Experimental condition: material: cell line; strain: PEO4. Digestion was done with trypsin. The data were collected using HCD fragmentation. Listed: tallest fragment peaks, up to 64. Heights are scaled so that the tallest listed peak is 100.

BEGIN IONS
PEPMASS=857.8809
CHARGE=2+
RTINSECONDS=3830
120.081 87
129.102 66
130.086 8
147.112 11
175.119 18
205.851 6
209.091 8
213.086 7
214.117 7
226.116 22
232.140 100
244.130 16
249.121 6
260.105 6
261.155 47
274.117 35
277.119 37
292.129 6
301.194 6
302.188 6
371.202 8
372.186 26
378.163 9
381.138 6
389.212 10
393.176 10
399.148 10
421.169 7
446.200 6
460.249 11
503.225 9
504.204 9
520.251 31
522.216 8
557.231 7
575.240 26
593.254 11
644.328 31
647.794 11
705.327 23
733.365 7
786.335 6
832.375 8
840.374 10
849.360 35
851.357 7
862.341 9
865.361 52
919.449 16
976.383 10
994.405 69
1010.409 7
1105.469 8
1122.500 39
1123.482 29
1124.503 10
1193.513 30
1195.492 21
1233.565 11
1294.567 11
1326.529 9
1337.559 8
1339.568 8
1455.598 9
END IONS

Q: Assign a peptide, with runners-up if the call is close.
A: GSFETAKEC[Carbamidomethyl]GQMQNK (prob. 0.99)

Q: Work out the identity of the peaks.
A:
120.081	imm(F)
129.102	y1-H2O
130.086	y1-NH3
147.112	y1
244.130	y2-NH3
260.105	int. QM
261.155	y2
274.117	b3-H2O
292.129	b3
371.202	y3-H2O
372.186	y3-NH3
378.163	int. FET
389.212	y3
393.176	a4
421.169	b4
503.225	y4-NH3
504.204	b5-H2O
520.251	y4
522.216	b5
575.240	b6-H2O
593.254	b6
647.794	y11++
705.327	y6
832.375	b8-H2O
849.360	prec-NH3++
865.361	y7
976.383	y8-H2O
994.405	y8
1010.409	b9
1105.469	y9-NH3
1122.500	y9
1193.513	y10
1195.492	b11
1294.567	y11
1326.529	b12